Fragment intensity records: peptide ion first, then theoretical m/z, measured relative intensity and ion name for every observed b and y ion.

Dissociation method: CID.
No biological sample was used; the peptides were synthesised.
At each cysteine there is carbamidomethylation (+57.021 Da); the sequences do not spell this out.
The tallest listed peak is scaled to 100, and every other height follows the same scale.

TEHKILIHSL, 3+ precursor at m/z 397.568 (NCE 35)
132.102   5% y_1; 219.134   21% y_2; 231.098   23% b_2; 235.142   1% y_4(2+);
248.629   7% b_4(2+); 291.684   18% y_5(2+); 305.171   35% b_5(2+); 348.226   24% y_6(2+);
356.193   8% y_3; 361.713   28% b_6(2+); 368.156   11% b_3; 412.274   11% y_7(2+);
418.255   2% b_7(2+); 469.277   22% y_4; 480.803   100% y_8(2+); 486.785   60% b_8(2+);
496.251   23% b_4; 530.301   24% b_9(2+); 545.324   11% y_9(2+); 582.361   28% y_5;
609.336   5% b_5; 695.445   5% y_6; 722.420   1% b_6; 823.540   1% y_7;
835.504   1% b_7

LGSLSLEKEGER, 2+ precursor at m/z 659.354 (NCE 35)
258.145   10% b_3; 304.162   2% y_2; 361.183   32% y_3; 371.229   4% b_4;
374.185   1% y_6(2+); 430.727   5% y_7(2+); 458.261   5% b_5; 474.243   20% y_8(2+);
479.266   1% b_9(2+); 490.226   35% y_4; 530.785   32% y_9(2+); 571.345   11% b_6;
572.298   3% b_11(2+); 574.301   63% y_10(2+); 602.812   72% y_11(2+); 618.321   64% y_5;
700.388   12% b_7; 747.363   70% y_6; 828.483   6% b_8; 860.447   56% y_7;
947.479   100% y_8; 957.525   21% b_9; 1014.547   2% b_10; 1060.563   8% y_9;
1143.589   12% b_11; 1147.595   4% y_10; 1204.617   2% y_11

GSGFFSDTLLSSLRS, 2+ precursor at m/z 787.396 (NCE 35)
262.151   6% y_2; 349.151   6% b_4; 375.235   8% y_3; 388.237   1% y_7(2+);
462.267   38% y_4; 496.219   11% b_5; 496.275   11% y_9(2+); 549.299   96% y_5;
583.251   4% b_6; 613.325   3% y_11(2+); 662.383   55% y_6; 686.859   4% y_12(2+);
698.278   9% b_7; 715.370   2% y_13(2+); 734.875   100% b_14(2+); 758.886   17% y_14(2+);
775.467   13% y_7; 799.326   2% b_8; 876.515   27% y_8; 912.410   20% b_9;
991.542   28% y_9; 1025.494   36% b_10; 1078.574   67% y_10; 1112.526   17% b_11;
1199.558   3% b_12; 1225.642   42% y_11; 1312.642   4% b_13; 1372.711   1% y_12;
1429.732   1% y_13